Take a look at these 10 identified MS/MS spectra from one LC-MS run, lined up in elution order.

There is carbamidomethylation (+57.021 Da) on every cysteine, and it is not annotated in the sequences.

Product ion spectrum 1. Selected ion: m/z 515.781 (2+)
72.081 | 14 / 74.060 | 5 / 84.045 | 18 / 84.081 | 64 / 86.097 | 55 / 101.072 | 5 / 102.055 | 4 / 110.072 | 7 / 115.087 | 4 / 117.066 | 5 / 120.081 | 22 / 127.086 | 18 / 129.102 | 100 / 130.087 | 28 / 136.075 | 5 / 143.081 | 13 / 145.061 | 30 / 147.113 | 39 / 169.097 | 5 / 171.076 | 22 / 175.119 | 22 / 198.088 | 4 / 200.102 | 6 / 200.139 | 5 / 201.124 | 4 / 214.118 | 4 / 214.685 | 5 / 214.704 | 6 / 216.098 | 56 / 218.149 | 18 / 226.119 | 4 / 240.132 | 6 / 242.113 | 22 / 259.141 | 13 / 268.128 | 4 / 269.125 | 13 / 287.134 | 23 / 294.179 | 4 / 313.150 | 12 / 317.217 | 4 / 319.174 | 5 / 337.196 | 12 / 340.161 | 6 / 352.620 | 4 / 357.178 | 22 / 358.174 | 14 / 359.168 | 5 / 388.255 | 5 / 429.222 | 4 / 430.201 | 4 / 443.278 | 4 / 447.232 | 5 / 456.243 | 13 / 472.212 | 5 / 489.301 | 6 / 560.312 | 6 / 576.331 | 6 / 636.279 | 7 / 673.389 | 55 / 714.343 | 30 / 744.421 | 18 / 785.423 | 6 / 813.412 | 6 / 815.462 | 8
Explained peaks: y1 +K 147.113; y2 +A 218.149; y3 +V 317.217; y4 +A 388.255; y5 +T 489.301; y6 +S 576.331; y7 +P 673.389; y7^2 337.196; y8 +A 744.421; y9 +A 815.462; b2 +SG 145.061; b3 +A 216.098; b4 +A 287.134; b5 +A 358.174; b9 714.343; b10 +V 813.412; y1-18 129.102; y1-17 130.087; y2-18 200.139; y2-17 201.124; b3-18 198.088; b4-18 269.125; b5-18 340.161; a2 117.066; a4 259.141; AA-28 internal 115.087; AA internal 143.081; AP internal 169.097; GAA internal 200.102; AAA internal 214.118; AAP internal 240.132; APST internal 357.178; PSTAV internal 456.243; V immonium 72.081; T immonium 74.060; K-17 immonium 84.081
Rank 1: SGAAAPSTAVAK - 99%

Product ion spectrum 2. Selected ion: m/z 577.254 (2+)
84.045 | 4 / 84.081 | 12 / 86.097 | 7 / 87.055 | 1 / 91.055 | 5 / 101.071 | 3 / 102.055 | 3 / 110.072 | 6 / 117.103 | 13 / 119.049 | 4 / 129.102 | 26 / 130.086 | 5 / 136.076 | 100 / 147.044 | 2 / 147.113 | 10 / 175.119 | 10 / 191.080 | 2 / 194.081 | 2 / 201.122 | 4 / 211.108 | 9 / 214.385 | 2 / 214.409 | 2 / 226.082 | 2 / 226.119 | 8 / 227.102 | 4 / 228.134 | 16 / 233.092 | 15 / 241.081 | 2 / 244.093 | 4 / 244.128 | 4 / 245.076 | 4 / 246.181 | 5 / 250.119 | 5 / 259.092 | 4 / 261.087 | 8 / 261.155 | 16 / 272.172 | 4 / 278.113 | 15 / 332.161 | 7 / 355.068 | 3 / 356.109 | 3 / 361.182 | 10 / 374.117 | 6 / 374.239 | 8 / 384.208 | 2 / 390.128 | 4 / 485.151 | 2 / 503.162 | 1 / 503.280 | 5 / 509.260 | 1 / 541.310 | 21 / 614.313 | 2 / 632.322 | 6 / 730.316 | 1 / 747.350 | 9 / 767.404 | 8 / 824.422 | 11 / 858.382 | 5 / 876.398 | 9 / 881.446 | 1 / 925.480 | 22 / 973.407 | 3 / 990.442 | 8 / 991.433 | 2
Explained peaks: y1 +K 147.113; y2 +N 261.155; y3 +L 374.239; y4 +E 503.280; y5 +E 632.322; y6 +D 747.350; y7 +E 876.398; y8 +N 990.442; b2 +YN 278.113; y1-18 129.102; y1-17 130.086; y2-17 244.128; y5-18 614.313; y7-18 858.382; y8-17 973.407; b2-17 261.087; b3-17 390.128; a2 250.119; NE-18 internal 226.082; LN internal 228.134; EE-18 internal 241.081; NE internal 244.093; ED internal 245.076; EE internal 259.092; EDE-18 internal 356.109; EDE internal 374.117; EDEE internal 503.162; E-18 immonium 84.045; K-17 immonium 84.081; L/I immonium 86.097; N immonium 87.055; E immonium 102.055; Y immonium 136.076
Rank 1: YNEDEELNK - 99%

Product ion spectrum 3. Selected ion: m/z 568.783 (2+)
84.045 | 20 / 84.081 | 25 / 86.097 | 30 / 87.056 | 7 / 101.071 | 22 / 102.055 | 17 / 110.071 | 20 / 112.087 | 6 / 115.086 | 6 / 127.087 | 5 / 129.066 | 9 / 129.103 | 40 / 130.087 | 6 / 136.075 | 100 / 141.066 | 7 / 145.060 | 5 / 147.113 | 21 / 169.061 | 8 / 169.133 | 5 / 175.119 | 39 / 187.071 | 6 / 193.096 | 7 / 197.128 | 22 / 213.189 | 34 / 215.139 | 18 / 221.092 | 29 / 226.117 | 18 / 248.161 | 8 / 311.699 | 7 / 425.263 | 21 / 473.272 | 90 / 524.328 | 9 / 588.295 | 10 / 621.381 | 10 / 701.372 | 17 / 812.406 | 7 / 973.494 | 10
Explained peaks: y1 +K 147.113; y2 +T 248.161; y4 +PQ 473.272; y5 +D 588.295; y9 973.494; b2 +YG 221.092; y1-18 129.103; y1-17 130.087; y7-17 812.406; a2 193.096; GS internal 145.060; PQ internal 226.117; Q-17 immonium 84.045; K-17 immonium 84.081; L/I immonium 86.097; Q immonium 101.071; Y immonium 136.075
Rank 1: YGSQIDPQTK - 99%

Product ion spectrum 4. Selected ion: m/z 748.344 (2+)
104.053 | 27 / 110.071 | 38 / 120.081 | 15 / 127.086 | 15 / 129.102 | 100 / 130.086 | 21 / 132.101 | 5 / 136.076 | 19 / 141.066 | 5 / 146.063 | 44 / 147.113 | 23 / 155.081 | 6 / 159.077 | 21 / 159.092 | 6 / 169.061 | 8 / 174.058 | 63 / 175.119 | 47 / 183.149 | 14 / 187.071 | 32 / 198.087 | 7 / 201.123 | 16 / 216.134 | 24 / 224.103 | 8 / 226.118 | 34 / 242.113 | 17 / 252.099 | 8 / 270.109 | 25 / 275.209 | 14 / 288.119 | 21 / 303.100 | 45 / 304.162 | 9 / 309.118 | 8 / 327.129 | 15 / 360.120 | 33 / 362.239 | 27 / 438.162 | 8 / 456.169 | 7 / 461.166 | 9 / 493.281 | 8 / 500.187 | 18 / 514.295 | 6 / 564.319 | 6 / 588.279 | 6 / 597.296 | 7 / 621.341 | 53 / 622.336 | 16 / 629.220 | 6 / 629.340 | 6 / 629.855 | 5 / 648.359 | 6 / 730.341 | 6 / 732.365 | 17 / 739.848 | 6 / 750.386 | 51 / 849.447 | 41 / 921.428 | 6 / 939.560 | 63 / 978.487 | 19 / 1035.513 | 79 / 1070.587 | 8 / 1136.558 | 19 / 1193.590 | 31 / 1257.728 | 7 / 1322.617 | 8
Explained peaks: y1 +K 147.113; y2 +K 275.209; y3 +S 362.239; y4 +M 493.281; y5 +A 564.319; y6 +G 621.341; y7 +E 750.386; y8 +V 849.447; y9 +E 978.487; y10 +G 1035.513; y11 +T 1136.558; y12 +G 1193.590; y12^2 597.296; y13 +E 1322.617; b1 +[+42.0106]-M 174.058; b2 +E 303.100; b3 +G 360.120; b4 +T 461.166; y1-18 129.102; y1-17 130.086; y7-18 732.365; y12-18^2 588.279; b5-18 500.187; b6-18 629.220; a1 146.063; GT-18 internal 141.066; GT internal 159.077; EG-18 internal 169.061; EG internal 187.071; SK internal 216.134; EGT-18 internal 270.109; EGT internal 288.119; M immonium 104.053
Rank 1: [+42.0106]-MEGTGEVEGAMSKK - 99%

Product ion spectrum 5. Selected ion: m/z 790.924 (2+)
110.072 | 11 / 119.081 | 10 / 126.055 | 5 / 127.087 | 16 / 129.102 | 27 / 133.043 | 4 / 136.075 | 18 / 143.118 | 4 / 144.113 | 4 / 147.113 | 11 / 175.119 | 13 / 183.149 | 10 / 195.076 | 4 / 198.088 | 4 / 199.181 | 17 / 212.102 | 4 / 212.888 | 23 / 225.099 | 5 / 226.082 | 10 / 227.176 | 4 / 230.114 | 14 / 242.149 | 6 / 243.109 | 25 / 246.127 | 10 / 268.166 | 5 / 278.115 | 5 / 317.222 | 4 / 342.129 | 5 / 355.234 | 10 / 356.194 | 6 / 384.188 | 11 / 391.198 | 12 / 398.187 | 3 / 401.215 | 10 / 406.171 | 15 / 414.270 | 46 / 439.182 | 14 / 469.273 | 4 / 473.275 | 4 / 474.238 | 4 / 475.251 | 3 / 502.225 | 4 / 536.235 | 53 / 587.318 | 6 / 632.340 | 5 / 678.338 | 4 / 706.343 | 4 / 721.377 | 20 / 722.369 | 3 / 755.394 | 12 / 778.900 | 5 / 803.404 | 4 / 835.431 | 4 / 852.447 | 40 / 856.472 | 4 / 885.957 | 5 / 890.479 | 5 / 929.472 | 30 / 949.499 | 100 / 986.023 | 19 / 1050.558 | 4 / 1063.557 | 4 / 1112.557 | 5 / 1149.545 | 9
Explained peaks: y1 +K 147.113; y3 +AV 317.222; y4 +P 414.270; y7 +PED 755.394; y8 +P 852.447; y9 +P 949.499; y9^2 475.251; y10 +Y 1112.557; b2 +LL 227.176; b3 +Q 355.234; b4 +N 469.273; b5 +Y 632.340; y1-18 129.102; b10-18 1149.545; a2 199.181; PAV internal 268.166; PED internal 342.129; LQN internal 356.194; QNY internal 406.171; PPED internal 439.182; PPPED internal 536.235; Y immonium 136.075
Rank 1: LLQNYPPPEDPAVK - 90%

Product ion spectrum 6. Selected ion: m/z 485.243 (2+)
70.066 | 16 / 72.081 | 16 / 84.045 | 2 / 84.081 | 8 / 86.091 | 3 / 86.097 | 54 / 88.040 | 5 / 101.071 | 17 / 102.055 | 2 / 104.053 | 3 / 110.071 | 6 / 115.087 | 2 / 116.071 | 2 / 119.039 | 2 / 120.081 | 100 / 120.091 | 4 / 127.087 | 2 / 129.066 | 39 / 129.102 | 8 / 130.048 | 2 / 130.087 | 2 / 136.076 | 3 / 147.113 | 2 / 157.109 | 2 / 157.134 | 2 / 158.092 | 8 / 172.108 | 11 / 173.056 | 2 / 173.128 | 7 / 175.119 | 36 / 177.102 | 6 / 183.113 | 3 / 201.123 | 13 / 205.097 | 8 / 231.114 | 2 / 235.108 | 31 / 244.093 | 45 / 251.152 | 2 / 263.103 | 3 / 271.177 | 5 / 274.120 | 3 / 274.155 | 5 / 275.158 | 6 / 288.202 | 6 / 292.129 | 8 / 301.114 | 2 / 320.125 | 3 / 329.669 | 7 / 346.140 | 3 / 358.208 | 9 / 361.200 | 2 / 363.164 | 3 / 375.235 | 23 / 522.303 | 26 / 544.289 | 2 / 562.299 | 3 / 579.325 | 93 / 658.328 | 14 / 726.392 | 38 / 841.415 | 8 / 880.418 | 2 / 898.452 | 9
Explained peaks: y1 +R 175.119; y2 +L 288.202; y3 +S 375.235; y4 +F 522.303; y5 +G 579.325; y6 +F 726.392; y7 +D 841.415; b2 +AG 129.066; b3 +D 244.093; y1-18 157.109; y1-17 158.092; y2-17 271.177; y3-17 358.208; y5-17 562.299; a2 101.071; GD internal 173.056; SL-28 internal 173.128; FG-28 internal 177.102; SL-18 internal 183.113; SL internal 201.123; FG internal 205.097; FS internal 235.108; DF internal 263.103; GFS-18 internal 274.120; GFS internal 292.129; GDF internal 320.125; L/I immonium 86.097; D immonium 88.040; F immonium 120.081
Rank 1: AGDFGFSLR - 99%

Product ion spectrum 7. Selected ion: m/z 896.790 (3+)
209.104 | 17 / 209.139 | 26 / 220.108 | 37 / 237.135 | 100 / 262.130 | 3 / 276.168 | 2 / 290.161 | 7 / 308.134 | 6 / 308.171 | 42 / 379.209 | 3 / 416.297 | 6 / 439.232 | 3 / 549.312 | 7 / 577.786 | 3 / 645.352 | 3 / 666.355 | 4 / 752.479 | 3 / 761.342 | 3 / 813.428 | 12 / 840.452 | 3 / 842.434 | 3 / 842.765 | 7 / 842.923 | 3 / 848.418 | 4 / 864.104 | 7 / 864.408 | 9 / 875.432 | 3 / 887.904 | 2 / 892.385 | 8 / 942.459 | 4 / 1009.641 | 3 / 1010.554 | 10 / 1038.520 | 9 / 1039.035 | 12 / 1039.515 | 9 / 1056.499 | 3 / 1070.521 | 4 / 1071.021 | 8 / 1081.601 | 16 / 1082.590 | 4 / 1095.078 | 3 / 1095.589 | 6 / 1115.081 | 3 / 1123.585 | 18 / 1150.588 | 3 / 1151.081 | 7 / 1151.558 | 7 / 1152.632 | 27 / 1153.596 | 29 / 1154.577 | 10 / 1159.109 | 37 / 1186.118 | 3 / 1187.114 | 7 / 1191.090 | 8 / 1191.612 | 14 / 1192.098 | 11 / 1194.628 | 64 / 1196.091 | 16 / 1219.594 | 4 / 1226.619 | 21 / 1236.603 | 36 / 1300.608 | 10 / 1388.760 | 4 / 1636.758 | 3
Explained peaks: y2 +TR 276.168; y3 +Y 439.232; y5 +NI 666.355; y6 +F 813.428; y7 +E 942.459; y8 +N 1056.499; y10 +M[+15.9949]P 1300.608; y18^2 1070.521; y21^2 +AGL 1191.090; y22^2 +A 1226.619; b2 +VH 237.135; b3 +A 308.171; b4 +A 379.209; b6 +GL 549.312; b14 1388.760; y8-18 1038.520; y10-64 1236.603; y14-64 1636.758; b3-18 290.161; a2 209.139; y8-18 13C 1039.515; y18^2 13C 1071.021
Rank 1: VHAAGLGLIRGEVDM[+15.9949]PNEFNIYTR - 90%

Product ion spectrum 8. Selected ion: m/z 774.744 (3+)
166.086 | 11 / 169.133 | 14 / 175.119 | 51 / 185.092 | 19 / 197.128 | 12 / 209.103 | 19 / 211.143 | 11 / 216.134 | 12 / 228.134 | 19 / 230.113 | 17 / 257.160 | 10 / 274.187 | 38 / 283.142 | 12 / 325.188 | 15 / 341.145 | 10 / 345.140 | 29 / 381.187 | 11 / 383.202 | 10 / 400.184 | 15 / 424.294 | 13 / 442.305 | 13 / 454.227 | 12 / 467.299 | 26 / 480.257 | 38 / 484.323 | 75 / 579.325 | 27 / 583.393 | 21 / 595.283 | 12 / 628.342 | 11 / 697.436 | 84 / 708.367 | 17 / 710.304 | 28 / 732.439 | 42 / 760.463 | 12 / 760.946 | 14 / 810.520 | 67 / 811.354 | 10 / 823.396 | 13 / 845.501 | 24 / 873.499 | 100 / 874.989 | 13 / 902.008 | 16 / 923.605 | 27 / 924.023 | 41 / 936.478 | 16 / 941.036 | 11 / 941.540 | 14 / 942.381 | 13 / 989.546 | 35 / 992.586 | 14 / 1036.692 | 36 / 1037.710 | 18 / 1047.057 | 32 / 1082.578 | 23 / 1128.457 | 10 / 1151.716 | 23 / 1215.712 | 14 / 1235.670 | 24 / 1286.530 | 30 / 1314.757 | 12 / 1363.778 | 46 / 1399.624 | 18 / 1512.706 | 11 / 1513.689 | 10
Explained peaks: y1 +R 175.119; y2 +V 274.187; y4 +PL 484.323; y5 +V 583.393; y6 +N 697.436; y7 +I 810.520; y8 +L 923.605; y9 +I 1036.692; y10 +D 1151.716; y15^2 873.499; y16^2 +T 924.023; y17^2 +M 989.546; y18^2 +D 1047.057; y19^2 +A 1082.578; b3 +SAA 230.113; b4 +D 345.140; b12 1286.530; b13 +I 1399.624; b14 +L 1512.706; y2-17 257.160; y4-17 467.299; VP-28 internal 169.133; VP internal 197.128; PL internal 211.143; IN internal 228.134; PER internal 383.202; PERP internal 480.257; PERPD internal 595.283
Rank 1: SAADMTPERPDDILINVPLVR - 99%

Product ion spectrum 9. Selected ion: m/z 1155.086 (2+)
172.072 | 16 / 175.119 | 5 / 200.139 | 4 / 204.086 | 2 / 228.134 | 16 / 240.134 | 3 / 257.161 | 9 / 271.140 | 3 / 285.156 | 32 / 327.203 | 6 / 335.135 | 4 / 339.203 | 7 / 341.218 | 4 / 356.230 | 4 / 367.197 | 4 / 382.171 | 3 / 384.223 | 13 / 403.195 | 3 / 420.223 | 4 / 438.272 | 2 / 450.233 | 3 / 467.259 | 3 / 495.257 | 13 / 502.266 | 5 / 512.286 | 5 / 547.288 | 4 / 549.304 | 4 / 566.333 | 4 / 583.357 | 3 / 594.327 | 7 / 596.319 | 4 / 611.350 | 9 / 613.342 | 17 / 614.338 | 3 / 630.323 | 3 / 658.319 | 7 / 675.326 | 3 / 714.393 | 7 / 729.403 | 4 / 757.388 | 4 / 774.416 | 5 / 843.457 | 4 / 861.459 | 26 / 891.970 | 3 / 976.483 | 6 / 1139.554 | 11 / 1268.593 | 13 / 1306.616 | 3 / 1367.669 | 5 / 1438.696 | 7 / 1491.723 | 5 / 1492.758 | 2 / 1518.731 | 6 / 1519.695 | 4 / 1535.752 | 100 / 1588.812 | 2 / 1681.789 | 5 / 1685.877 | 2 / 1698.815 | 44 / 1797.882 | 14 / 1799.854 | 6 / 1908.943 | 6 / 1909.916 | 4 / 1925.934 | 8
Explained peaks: y1 +R 175.119; y5 613.342; y6 +T 714.393; y7 +F 861.459; y8 +D 976.483; y9 +Y 1139.554; y10 +E 1268.593; y11 +V 1367.669; y12 +A 1438.696; y13 +P 1535.752; y14 +Y 1698.815; y15 +V 1797.882; y16 +Q 1925.934; b2 +GN 172.072; b3 +I 285.156; b4 +V 384.223; b5 +Q 512.286; b6 +V 611.350; b7 +Y 774.416; y5-17 596.319; y11-18^2 675.326; y13-17 1518.731; y14-17 1681.789; b4-17 367.197; b5-17 495.257; b6-17 594.327; b7-17 757.388; a3 257.161; a4 356.230; a6 583.357; NI-28 internal 200.139; NI internal 228.134; NIV internal 327.203; IVQ internal 341.218
Rank 1: GNIVQVYPAVEYDFTPNNLR - 99%

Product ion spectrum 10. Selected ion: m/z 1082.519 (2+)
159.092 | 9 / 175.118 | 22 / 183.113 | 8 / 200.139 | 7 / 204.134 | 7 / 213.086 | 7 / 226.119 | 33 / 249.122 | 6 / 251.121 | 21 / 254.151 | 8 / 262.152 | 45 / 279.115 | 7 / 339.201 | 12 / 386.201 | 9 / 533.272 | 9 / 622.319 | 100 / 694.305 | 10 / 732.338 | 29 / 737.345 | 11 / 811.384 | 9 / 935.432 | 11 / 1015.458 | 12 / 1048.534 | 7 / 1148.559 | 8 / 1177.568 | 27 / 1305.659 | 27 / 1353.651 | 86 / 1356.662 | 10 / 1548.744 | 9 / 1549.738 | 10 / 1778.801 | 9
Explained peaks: y2 +GK 204.134; y6 622.319; y7 +D 737.345; y9 +FM 1015.458; y12 +PQI 1353.651; b2 +MF 279.115; b7 811.384; a2 251.121; DP internal 213.086; PQ internal 226.119; IPQ internal 339.201; GTNI internal 386.201; PQIFMD internal 732.338
Rank 1: MFFGTNIPQIFMDPSSFGK - 90%

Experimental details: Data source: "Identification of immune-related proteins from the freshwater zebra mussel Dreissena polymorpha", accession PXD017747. The sample was obtained from Dreissena polymorpha. Protein cleavage by trypsin. Which instrument? Q Exactive HF.